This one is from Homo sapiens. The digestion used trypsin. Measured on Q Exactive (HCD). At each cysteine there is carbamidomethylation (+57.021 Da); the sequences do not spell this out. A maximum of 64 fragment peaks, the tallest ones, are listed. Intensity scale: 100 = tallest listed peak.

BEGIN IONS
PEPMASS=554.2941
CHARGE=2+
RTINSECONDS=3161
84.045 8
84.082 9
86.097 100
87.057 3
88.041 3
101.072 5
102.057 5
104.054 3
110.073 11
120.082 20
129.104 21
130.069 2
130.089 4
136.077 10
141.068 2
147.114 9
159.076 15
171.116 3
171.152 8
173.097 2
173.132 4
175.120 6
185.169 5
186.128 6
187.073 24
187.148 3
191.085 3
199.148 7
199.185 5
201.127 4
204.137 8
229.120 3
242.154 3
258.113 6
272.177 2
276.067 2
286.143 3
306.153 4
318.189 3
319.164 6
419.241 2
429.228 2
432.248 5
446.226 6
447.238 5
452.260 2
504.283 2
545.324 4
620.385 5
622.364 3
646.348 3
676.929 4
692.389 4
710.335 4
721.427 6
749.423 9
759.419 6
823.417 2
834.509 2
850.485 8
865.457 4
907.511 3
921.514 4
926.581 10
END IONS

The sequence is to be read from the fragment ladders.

Neutral precursor mass: 1106.574 Da, from m/z 554.2941 at charge 2+.

y-ion series, C-terminus onward, starting at 19.018 (water plus a proton):
y1 147.114: +128.096 = K
y2 204.137: +57.023 = G
y3 319.164: +115.027 = D
y4 432.248: +113.084 = L/I
y5 545.324: +113.076 = L/I
y6 692.389: +147.065 = F
y7 749.423: +57.034 = G
y8 850.485: +101.062 = T
y9 921.514: +71.029 = A
How far from the last y ion to MH+? 186.07 = tentatively W, or A + D, or E + G, order unknown

b ladder as read from the N-terminus, with a proton (1.007) as the base:
b ion 187.073: +186.066 = tentatively W, or A + D, or E + G, order unknown
b ion 258.113: +71.040 = A

That gives [gap 186.066]ATGFLLDGK; these steps do not settle the rest. Read L as L or I.

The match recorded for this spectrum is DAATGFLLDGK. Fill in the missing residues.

186.066: DA, 186.064 by calculation
Its calculated mass is 1106.561 Da, and the precursor gives 1106.574.

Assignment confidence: 99%
Fragment ions: 147.114 -> y1, 204.137 -> y2, 319.164 -> y3, 432.248 -> y4, 545.324 -> y5, 692.389 -> y6, 749.423 -> y7, 850.485 -> y8, 921.514 -> y9, 187.073 -> b2, 258.113 -> b3, 129.104 -> y1-H2O, 130.089 -> y1-NH3, 452.260 -> y9-H2O++, 88.041 -> a1, 159.076 -> a2, 201.127 -> internal LD-CO, 229.120 -> internal LD, 286.143 -> internal LDG, 84.082 -> imm(K-NH3), 86.097 -> imm(L/I), 120.082 -> imm(F)